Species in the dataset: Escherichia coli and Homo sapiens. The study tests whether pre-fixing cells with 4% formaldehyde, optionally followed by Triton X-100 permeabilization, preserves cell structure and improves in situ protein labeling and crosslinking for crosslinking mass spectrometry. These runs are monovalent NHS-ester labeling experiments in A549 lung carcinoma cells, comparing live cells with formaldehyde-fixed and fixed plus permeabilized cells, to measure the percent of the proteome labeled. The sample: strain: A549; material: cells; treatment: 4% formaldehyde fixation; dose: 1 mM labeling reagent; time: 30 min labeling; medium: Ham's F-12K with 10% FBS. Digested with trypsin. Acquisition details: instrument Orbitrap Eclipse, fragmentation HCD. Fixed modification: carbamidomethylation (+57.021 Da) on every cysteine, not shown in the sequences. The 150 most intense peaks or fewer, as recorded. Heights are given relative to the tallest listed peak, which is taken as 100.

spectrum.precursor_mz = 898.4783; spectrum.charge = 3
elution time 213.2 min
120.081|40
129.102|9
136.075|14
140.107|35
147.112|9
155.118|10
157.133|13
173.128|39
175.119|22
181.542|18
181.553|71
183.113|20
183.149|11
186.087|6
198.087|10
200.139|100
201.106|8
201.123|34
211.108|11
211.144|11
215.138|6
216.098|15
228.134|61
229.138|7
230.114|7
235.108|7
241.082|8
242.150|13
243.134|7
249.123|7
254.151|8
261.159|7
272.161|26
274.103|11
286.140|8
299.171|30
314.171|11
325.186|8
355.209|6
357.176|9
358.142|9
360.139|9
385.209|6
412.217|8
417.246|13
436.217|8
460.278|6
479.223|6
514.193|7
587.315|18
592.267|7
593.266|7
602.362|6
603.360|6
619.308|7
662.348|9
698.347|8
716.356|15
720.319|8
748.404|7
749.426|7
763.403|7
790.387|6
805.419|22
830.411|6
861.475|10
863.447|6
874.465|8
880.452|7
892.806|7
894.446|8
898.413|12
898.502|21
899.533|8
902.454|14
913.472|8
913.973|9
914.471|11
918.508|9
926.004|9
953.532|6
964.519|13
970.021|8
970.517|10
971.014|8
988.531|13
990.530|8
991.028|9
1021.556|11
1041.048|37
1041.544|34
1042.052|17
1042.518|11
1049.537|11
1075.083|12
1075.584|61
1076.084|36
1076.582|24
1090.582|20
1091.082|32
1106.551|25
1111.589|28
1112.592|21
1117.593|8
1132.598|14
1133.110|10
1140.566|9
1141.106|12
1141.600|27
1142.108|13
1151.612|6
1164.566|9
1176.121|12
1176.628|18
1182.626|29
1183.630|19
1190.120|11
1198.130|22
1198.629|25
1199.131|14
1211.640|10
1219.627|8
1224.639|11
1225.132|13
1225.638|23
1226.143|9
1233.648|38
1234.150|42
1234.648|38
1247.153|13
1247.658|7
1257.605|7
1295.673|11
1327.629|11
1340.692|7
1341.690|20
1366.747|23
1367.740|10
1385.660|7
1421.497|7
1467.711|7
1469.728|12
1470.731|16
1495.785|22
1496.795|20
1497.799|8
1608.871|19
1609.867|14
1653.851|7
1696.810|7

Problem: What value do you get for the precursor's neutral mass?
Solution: 2692.413 Da, the result of (m/z minus 1.00728) times 3.

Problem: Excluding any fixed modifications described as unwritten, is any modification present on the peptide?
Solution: Yes. Mods: propionylation on K13.

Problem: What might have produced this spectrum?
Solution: NLANTVTEEILEK(+56.03)AFSQFGKLER
Confidence: good

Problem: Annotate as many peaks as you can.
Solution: immonium F 120.081; y1 175.119; a2 200.139; b2-NH3 211.108; b2 228.134; b2 13C 229.138; b3 299.171; int TEE 360.139; int EK(+56.03)A 385.209; y3 417.246; y5 602.362; y12++ 748.404; y6 749.426; y14++ 861.475; precursor-NH3+++ 892.806; y15++ 926.004; y8 964.519; y16++ 990.530; y16++ 13C 991.028; y17++ 1041.048; y17++ 13C 1041.544; y17++ 13C2 1042.052; y18++ 1090.582; y18++ 13C 1091.082; y9 1111.589; y9 13C 1112.592; y19-NH3++ 1132.598; y19++ 1141.106; y19++ 13C 1141.600; y19++ 13C2 1142.108; y10 1182.626; y10 13C 1183.630; y20++ 1198.130; y20++ 13C 1198.629; y20++ 13C2 1199.131; y21-H2O++ 1224.639; y21-H2O++ 13C 1225.132; y21-H2O++ 13C2 1225.638; y21-H2O++ 13C3 1226.143; y21++ 1233.648; y21++ 13C 1234.150; y21++ 13C2 1234.648; y11 1366.747; y11 13C 1367.740; y12 1495.785; y12 13C 1496.795; y12 13C2 1497.799; y13 1608.871; y13 13C 1609.867